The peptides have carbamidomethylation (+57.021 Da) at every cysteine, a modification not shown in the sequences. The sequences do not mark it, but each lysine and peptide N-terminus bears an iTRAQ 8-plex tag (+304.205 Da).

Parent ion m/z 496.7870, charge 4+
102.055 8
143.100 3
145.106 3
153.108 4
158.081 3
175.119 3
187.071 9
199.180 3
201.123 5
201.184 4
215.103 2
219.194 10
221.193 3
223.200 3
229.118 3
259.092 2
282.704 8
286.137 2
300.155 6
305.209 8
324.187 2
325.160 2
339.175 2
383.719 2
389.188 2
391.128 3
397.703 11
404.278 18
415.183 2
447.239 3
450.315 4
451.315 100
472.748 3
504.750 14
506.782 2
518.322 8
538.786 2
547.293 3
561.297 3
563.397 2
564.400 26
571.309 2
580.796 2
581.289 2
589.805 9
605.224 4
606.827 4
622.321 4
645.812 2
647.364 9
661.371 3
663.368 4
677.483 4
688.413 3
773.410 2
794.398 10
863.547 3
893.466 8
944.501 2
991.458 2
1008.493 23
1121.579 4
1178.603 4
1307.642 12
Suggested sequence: VNEM(+15.99)VDIGELIK
Conf.: near certain
Modifications: oxidation on M4
Mass error: +0.9 ppm
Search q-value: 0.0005
Observed mass: 1983.119 Da
Order not shown by the fragments: none
Peak assignments:
102.055: E immonium
187.071: int(GE)
201.123: int(DI-CO)
215.103: int(VD)
229.118: int(DI)
282.704: y2²⁺
286.137: int(DIG)
300.155: int(IGE)
305.209: whole tag
391.128: int(NEM(+15.99))
404.278: b1
415.183: int(DIGE)
451.315: y1
518.322: b2
564.400: y2
647.364: b3
677.483: y3
794.398: b4
863.547: y5
893.466: b5
944.501: b6-CH4SO
991.458: b6-NH3
1008.493: b6
1121.579: b7
1178.603: b8
1307.642: b9

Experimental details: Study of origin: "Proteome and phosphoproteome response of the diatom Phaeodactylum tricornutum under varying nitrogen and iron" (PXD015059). The sample material stems from Phaeodactylum tricornutum. The enzyme used for digestion was trypsin. The experiment used LTQ Orbitrap Velos as its mass spectrometer.